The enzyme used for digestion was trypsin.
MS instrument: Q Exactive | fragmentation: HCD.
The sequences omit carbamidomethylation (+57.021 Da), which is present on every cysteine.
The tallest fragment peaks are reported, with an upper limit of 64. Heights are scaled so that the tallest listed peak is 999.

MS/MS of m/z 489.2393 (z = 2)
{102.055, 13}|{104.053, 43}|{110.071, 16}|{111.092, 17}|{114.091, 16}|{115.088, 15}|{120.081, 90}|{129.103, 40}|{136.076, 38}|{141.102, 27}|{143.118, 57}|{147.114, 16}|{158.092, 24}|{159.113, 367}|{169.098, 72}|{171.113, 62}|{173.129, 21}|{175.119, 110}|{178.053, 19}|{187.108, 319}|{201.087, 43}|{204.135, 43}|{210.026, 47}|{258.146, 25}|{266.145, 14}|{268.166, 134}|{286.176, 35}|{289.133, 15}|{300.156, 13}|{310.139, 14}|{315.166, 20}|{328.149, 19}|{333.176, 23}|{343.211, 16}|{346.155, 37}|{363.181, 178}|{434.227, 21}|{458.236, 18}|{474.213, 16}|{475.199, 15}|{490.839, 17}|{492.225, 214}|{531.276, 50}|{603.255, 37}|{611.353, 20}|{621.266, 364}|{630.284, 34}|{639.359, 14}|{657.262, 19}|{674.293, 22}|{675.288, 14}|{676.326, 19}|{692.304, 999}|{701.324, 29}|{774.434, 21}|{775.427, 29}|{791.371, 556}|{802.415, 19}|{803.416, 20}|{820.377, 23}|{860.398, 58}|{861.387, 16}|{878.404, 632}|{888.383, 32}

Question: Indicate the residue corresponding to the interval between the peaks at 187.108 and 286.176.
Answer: Subtraction gives 99.068, which matches the residue mass of valine (V) (99.068).

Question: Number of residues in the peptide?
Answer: The peptide has 9 residues.

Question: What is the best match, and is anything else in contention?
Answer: VSVAEEGMR, probability 99%

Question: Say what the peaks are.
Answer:
102.06  E immonium
104.05  M immonium
143.12  int. VA-CO
158.09  y1-NH3+
159.11  a2+
169.10  b2-H2O+
171.11  int. VA
175.12  y1+
187.11  b2+
201.09  int. AE
258.15  int. SVA
268.17  b3-H2O+
286.18  b3+
289.13  y2-NH3+
300.16  int. VAE
346.16  y3-NH3+
363.18  y3+
474.21  y4-H2O+
475.20  y4-NH3+
492.23  y4+
603.26  y5-H2O+
621.27  y5+
674.29  y6-H2O+
692.30  y6+
791.37  y7+
860.40  y8-H2O+
878.40  y8+

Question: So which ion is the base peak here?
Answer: The ion y6+ accounts for m/z 692.304: the last 6 residues (AEEGMR), charge 1+.